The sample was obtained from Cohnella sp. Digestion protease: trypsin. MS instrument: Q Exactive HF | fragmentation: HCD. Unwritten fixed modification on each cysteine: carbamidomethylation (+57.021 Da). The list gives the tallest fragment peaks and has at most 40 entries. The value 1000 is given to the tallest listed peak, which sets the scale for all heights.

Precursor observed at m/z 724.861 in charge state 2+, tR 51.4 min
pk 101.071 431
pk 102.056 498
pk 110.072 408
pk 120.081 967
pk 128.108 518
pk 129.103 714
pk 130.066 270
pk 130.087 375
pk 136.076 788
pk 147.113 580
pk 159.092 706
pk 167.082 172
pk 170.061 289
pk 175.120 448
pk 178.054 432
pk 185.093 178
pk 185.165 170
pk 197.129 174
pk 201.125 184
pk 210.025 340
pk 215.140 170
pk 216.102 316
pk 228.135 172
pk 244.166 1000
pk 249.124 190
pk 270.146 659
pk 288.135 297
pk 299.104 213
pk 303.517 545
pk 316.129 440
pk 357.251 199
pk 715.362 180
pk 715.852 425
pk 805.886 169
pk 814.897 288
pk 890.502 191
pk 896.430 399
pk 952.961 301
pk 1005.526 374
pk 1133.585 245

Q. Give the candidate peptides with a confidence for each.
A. WEQDGTFEVLPK
How sure: 0.99

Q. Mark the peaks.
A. 147.113 y1 | 244.166 y2 | 357.251 y3 | 890.502 y8 | 1005.526 y9 | 1133.585 y10 | 316.129 b2 | 129.103 y1-H2O | 130.087 y1-NH3 | 288.135 a2 | 715.852 prec-H2O^2 | 101.071 Imm-Q | 102.056 Imm-E | 120.081 Imm-F | 159.092 Imm-W

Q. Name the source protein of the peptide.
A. Small ribosomal subunit protein uS2 (rpsB, A0A3D9KJ66, Cohnella phaseoli), residues 120 to 131 (shared; other genes: 1).